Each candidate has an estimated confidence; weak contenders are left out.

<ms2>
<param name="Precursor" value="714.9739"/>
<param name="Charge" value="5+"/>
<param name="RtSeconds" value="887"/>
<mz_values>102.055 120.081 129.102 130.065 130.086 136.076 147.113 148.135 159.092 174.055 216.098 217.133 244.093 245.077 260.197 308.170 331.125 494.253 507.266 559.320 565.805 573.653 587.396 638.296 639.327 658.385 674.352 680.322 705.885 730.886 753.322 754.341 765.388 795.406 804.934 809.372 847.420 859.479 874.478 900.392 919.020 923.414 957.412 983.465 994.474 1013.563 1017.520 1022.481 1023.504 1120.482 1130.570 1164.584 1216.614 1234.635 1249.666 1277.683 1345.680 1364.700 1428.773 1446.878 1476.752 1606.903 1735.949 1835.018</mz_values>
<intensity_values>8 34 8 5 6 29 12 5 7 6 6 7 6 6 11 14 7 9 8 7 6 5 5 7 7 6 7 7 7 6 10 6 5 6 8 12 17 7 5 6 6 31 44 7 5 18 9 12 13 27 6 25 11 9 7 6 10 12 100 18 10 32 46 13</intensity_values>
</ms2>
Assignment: FPYGRPEFLGLSQDEVEC[Carbamidomethyl]SADHIARPILILK - 90%
Modified residues: carbamidomethylation on C18 | Formula: C162H252N42O47S | Error: -0.3 ppm | Explained intensity: 39% | Bond coverage: 12 of 30 | Neutral mass: 3569.833 Da | Residues whose order the peaks leave open: F1-E7, L9-G10, Q13-E15, S19-D21, H22-I29
Annotated peaks: imm(E) (102.055) | imm(F) (120.081) | y1-H2O (129.102) | y1-NH3 (130.086) | imm(Y) (136.076) | y1 (147.113) | a2 (217.133) | y2 (260.197) | int(SQD) (331.125) | y10++ (587.396) | y20+++ (765.388) | b7 (847.420) | y15-H2O++ (859.479) | b8 (994.474) | b10 (1164.584) | a11 (1249.666) | b11 (1277.683) | b12 (1364.700) | y13 (1446.878) | y14 (1606.903) | y15 (1735.949) | y16 (1835.018)

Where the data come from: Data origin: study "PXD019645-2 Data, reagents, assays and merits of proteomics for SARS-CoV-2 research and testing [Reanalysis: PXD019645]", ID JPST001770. Protease for the digest: trypsin. Acquisition instrument: Orbitrap Fusion Lumos.